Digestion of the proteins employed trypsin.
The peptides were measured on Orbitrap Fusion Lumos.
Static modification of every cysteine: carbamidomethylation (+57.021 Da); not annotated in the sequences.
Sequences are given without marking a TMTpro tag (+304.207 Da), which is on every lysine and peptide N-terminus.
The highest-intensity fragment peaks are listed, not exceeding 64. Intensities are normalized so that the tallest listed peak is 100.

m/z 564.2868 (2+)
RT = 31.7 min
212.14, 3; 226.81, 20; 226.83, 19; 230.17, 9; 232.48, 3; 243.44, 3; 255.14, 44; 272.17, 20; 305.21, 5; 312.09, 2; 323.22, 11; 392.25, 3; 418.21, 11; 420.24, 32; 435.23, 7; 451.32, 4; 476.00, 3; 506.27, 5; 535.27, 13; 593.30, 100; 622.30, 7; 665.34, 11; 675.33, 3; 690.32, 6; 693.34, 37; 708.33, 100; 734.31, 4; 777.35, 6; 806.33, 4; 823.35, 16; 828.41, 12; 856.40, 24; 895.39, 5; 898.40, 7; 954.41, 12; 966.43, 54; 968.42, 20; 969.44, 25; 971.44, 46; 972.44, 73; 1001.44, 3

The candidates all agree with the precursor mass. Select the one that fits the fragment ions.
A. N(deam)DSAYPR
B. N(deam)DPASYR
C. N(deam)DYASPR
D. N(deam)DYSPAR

A, N(deam)DSAYPR.

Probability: 0.99
Labelled peaks:
  272.17 y2
  435.23 y3
  506.27 y4
  593.30 y5
  708.33 y6
  420.24 b1
  535.27 b2
  622.30 b3
  693.34 b4
  856.40 b5
  255.14 y2-NH3
  418.21 y3-NH3
  690.32 y6-H2O
  675.33 b4-H2O
  392.25 a1
  665.34 a4
  828.41 a5
  305.21 intact tag